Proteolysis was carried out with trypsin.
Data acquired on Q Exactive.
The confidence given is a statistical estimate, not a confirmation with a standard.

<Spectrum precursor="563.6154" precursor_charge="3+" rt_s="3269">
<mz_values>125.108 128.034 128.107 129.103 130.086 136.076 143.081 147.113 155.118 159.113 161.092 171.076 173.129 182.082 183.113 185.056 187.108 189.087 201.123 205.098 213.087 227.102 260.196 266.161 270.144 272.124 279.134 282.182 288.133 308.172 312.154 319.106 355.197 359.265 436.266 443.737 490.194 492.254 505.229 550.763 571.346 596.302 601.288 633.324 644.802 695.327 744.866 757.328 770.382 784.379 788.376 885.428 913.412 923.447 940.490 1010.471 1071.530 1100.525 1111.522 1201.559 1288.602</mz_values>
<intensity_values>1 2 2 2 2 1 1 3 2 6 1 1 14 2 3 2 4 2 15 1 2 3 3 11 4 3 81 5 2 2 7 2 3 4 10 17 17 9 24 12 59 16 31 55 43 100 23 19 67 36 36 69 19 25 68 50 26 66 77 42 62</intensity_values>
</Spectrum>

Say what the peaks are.
immonium Y (136.076); internal SV-CO (159.113); internal TS-CO (161.092); internal TS-H2O (171.076); a2 (173.129); y1 (182.082); b2-H2O (183.113); internal SV (187.108); internal TS (189.087); b2 (201.123); internal PE (227.102); internal HK (266.161); y2 (279.134); b3-H2O (282.182); internal GLH (308.172); internal TC[Carbamidomethyl]G (319.106); internal KPE (355.197); internal GLHK (436.266); internal HKPE (492.254); y4 (505.229); y9²⁺ (550.763); y10²⁺ (601.288); y5 (633.324); y11²⁺ (644.802); y12²⁺ (695.327); y13²⁺ (744.866); y6 (770.382); y14²⁺ (788.376); y8 (940.490); y9 (1100.525); y10 (1201.559); y11 (1288.602)

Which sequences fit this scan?
LSVTSTC[Carbamidomethyl]GLHKPEPY
Confidence: confident, 99%